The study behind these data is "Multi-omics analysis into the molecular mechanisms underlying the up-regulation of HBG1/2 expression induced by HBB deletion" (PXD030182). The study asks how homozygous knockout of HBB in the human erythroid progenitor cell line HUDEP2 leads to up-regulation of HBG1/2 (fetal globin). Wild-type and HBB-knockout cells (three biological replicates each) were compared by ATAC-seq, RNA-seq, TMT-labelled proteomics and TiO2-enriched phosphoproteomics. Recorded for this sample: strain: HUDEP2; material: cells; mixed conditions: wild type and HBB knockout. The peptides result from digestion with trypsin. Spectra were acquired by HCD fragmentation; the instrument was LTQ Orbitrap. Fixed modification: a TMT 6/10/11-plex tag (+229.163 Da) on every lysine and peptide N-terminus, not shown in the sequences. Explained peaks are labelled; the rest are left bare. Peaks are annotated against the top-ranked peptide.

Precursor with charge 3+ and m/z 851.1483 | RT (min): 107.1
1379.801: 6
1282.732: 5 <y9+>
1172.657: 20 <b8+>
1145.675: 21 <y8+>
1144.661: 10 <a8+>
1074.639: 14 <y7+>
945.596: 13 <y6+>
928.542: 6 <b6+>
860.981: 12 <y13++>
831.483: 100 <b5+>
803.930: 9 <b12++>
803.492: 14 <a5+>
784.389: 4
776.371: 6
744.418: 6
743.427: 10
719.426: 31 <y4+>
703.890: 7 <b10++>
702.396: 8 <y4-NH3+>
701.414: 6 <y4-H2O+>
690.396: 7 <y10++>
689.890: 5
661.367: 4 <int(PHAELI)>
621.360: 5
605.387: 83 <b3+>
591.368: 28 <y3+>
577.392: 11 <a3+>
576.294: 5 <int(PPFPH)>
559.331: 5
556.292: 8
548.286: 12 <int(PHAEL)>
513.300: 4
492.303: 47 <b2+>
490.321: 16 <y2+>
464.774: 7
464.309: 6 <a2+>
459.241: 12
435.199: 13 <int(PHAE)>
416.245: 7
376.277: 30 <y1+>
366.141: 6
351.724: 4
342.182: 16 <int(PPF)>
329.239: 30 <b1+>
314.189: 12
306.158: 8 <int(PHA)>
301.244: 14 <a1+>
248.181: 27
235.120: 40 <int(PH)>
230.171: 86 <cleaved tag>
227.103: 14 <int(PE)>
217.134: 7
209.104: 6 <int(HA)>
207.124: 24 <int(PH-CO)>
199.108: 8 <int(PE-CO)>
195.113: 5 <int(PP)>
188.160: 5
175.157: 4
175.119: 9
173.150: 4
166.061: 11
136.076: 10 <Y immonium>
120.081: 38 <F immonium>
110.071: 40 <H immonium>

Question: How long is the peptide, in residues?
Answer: Its length is 18 residues.

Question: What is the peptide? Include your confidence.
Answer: VYLPEPPFPHAELIQTNK
Confidence in the match: 0.99

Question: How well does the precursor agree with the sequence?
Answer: From the calculated m/z, 851.1490, an error of -0.8 ppm follows.

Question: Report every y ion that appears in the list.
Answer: y1, y2, y3, y4, y6, y7, y8, y9, y10 and y13.